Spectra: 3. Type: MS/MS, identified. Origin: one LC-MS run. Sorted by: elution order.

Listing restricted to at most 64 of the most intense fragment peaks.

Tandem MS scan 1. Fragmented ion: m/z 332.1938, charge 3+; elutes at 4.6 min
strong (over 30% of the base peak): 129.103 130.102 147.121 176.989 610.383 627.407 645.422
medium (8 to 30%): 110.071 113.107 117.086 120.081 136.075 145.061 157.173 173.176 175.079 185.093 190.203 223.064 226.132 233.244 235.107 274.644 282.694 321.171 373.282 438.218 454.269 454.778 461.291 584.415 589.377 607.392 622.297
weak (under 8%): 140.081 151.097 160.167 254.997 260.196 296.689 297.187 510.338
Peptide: SGDKPHLLK, probability 0.90
Mods: none
Elemental formula: C44H75N13O13
Calculated monoisotopic mass: 993.5607 Da
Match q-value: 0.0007
Annotation:
ion	m/z
imm(H)	110.071
y_1-H2O	129.103
b_2	145.061
y_2	260.196
y_3	373.282
y_8²⁺	454.269
y_4	510.338
y_5	607.392
b_6	622.297

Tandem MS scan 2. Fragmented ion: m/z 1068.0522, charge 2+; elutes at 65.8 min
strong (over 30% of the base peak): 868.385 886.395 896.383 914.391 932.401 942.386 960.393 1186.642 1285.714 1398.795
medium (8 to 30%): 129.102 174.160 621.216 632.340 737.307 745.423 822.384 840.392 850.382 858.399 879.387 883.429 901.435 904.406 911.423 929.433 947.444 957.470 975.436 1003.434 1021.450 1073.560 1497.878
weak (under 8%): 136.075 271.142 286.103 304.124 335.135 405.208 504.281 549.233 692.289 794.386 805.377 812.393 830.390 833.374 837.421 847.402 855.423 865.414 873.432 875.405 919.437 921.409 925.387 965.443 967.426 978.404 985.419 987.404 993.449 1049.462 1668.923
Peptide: STDYGNVLVLDNVIQVTER, probability 0.99
Mods: none
Elemental formula: C92H151N25O33
Calculated monoisotopic mass: 2134.0906 Da
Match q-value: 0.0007
Annotation:
ion	m/z
imm(Y)	136.075
GNV internal	271.142
b_3-H2O	286.103
YGN internal	335.135
y_3	405.208
y_4	504.281
b_6-NH3	621.216
y_5	632.340
b_7	737.307
y_6	745.423
b_8-NH3	833.374
b_8	850.382
y_9	1073.560
y_10	1186.642
y_11	1285.714
y_12	1398.795
y_13	1497.878
y_15	1668.923

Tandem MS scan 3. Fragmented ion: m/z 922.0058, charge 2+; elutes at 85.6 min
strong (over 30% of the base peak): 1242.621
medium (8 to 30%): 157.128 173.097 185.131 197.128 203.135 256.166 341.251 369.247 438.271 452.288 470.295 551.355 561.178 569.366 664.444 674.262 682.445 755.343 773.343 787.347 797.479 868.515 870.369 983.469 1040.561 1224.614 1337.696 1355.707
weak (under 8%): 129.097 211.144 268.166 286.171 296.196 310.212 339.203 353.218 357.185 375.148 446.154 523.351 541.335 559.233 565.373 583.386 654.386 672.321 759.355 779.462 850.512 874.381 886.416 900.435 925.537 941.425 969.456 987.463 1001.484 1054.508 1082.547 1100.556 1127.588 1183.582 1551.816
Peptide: VGVLTVLDAGDSDILTALA, probability 0.95
Mods: none
Elemental formula: C81H139N19O29
Calculated monoisotopic mass: 1841.9986 Da
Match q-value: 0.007
Annotation:
ion	m/z
y_2	203.135
b_3	256.166
b_4	369.247
b_5-H2O	452.288
b_5	470.295
b_6-H2O	551.355
b_6	569.366
y_6-H2O	583.386
b_7-H2O	664.444
b_7	682.445
b_8-H2O	779.462
b_8	797.479
b_9-H2O	850.512
b_9	868.515
b_10	925.537
b_11	1040.561
b_12	1127.588
b_13-H2O	1224.614
b_13	1242.621
b_14-H2O	1337.696
b_14	1355.707
b_16-H2O	1551.816

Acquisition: The digesting enzyme was trypsin.